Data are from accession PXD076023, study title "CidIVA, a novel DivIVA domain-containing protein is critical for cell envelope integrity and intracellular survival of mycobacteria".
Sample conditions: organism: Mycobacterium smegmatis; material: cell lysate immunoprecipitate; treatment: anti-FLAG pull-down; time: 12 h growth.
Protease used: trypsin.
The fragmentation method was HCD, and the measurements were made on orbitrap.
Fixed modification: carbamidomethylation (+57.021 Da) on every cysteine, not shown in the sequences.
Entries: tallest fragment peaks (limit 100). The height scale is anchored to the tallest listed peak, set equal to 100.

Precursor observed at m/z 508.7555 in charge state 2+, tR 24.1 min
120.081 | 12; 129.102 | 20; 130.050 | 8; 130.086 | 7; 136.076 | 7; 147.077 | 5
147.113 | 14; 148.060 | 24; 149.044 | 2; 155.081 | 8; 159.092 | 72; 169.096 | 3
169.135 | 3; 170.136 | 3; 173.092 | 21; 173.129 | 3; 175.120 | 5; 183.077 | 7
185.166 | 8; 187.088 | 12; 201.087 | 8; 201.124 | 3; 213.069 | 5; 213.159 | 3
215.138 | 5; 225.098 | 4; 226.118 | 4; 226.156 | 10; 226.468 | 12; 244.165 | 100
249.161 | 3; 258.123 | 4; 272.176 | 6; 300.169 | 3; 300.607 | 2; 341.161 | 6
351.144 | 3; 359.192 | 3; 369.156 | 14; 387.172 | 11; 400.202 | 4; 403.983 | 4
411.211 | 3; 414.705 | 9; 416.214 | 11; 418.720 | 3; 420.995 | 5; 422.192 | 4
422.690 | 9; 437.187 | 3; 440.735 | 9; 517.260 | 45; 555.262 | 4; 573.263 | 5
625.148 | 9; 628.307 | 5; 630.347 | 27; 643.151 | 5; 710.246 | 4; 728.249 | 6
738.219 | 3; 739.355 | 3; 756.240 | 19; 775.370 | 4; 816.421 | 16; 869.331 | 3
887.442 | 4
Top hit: EAWLTGDPK
Estimated confidence: secure
Modifications: none
Elemental formula: C46H69N11O15
Mass error: -1.0 ppm
Explained intensity: 60%
Backbone bonds with an ion: 7 of 8
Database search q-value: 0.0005
Explained peaks: y1 (147.113), y2 (244.165), y3 (359.192), y4 (416.214), y5 (517.260), y6 (630.347), y7 (816.421), b2 (201.087), b3 (387.172), y1-H2O (129.102), y1-NH3 (130.086), y2-H2O (226.156), y7-NH3^2 (400.202), b2-H2O (183.077), b3-H2O (369.156), a2 (173.092), internal LT (215.138), internal AW (258.123), internal WL-CO (272.176), internal WL (300.169), immonium W (159.092)